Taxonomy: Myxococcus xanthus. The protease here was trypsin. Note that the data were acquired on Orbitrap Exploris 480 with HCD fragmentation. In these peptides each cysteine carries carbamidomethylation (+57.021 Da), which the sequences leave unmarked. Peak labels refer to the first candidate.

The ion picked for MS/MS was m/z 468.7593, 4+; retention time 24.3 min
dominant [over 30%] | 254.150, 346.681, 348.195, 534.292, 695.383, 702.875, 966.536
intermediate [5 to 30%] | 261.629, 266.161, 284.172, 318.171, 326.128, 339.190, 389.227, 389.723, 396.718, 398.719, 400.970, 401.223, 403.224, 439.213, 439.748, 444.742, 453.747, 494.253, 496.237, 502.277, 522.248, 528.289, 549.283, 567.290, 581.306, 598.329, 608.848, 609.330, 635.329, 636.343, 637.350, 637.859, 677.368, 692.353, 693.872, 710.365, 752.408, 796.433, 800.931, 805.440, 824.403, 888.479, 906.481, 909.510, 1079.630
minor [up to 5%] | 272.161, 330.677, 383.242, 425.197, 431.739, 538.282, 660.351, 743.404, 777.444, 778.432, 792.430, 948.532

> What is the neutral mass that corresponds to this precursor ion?
(m/z − 1.00728) × 4 = 1871.008 Da.

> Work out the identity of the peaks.
b3-H2O 254.150
y2-H2O 266.161
b3 272.161
y2 284.172
int(MGH) 326.128
y6-H2O^2 339.190
y6^2 348.195
y3 383.242
y7^2 398.719
y15^4 400.970
y15^4 13C 401.223
int(VMGH) 425.197
int(MGHL) 439.213
b9-H2O^2 444.742
b9^2 453.747
int(PVMGH) 522.248
y15^3 534.292
b6-H2O 581.306
y5 598.329
y11^2 608.848
int(PVMGHL) 635.329
y12^2 637.350
y6-H2O 677.368
y13-H2O^2 693.872
y6 695.383
y13^2 702.875
y14-H2O^2 743.404
y14^2 752.408
y15-NH3^2 792.430
y7 796.433
y15^2 800.931
b9-H2O 888.479
b9 906.481
y8 909.510
y9-H2O 948.532
y9 966.536
y10 1079.630

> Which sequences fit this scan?
- ASIPVMGHLGLTPQSVHK: 99%